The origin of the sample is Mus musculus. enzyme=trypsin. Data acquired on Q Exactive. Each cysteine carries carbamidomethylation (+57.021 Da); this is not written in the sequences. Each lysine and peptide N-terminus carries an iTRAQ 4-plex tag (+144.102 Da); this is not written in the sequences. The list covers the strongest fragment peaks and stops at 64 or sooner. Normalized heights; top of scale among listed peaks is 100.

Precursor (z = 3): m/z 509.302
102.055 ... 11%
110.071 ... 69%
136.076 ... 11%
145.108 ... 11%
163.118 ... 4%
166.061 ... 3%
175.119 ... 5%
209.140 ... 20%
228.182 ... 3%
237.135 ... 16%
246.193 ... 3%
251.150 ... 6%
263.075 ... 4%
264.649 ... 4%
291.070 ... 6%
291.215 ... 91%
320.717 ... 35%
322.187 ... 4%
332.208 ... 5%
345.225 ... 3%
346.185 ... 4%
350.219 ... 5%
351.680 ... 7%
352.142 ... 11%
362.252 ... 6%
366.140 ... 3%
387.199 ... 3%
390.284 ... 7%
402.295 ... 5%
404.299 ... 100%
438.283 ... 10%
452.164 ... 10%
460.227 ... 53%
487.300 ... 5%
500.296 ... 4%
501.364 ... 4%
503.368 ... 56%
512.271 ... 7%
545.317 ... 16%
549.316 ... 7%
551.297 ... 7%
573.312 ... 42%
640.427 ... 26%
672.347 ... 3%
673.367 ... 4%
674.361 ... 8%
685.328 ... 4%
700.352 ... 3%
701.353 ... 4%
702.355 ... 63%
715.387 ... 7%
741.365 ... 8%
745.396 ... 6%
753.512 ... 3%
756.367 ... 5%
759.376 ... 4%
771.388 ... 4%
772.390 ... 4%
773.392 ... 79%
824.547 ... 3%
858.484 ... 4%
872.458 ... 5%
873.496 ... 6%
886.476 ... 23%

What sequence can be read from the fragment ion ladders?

Precursor (3+) at m/z 509.302: neutral mass 1524.884 Da.

y ladder as read from the C-terminus, with water plus a proton (19.018) as the base:
y1 291.215: +272.197 = K(+144.10)
y2 404.299: +113.084 = L/I
y3 503.368: +99.069 = V
y4 640.427: +137.059 = H
y5 753.512: +113.085 = L/I
y6 824.547: +71.035 = A
From the final y ion to the full peptide (MH+): 701.34 = an unread stretch

b ladder (N-terminus first), start = proton (1.007):
b 346.185: +345.178 = a gap that may be N + S, after taking off the terminal +144.10 (this step gives no order)
b 460.227: +114.042 = N
b 573.312: +113.085 = L/I
b 702.355: +129.043 = E
b 773.392: +71.037 = A
b 886.476: +113.084 = L/I

Together the steps give [345.178 Da]NLEALHVLK, with each open stretch written as its mass. Leu and Ile weigh the same, so both are written L.

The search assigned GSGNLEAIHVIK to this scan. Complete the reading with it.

The gap of 345.178 is (+144.10)-GSG, calculated 345.177.
The whole peptide comes to 1524.887 Da, against 1524.884 measured.

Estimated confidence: high, 99%
Fragment assignments: 102.06 [E immonium]; 110.07 [H immonium]; 145.11 [whole tag]; 209.14 [int(HV-CO)]; 237.14 [int(HV)]; 251.15 [int(IH)]; 291.22 [y1]; 320.72 [y4^2+]; 322.19 [int(AIH)]; 346.19 [b3]; 350.22 [int(IHV)]; 404.30 [y2]; 460.23 [b4]; 503.37 [y3]; 512.27 [b9^2+]; 545.32 [a5]; 573.31 [b5]; 640.43 [y4]; 674.36 [a6]; 685.33 [b6-NH3]; 702.36 [b6]; 745.40 [a7]; 753.51 [y5]; 756.37 [b7-NH3]; 773.39 [b7]; 824.55 [y6]; 858.48 [a8]; 886.48 [b8]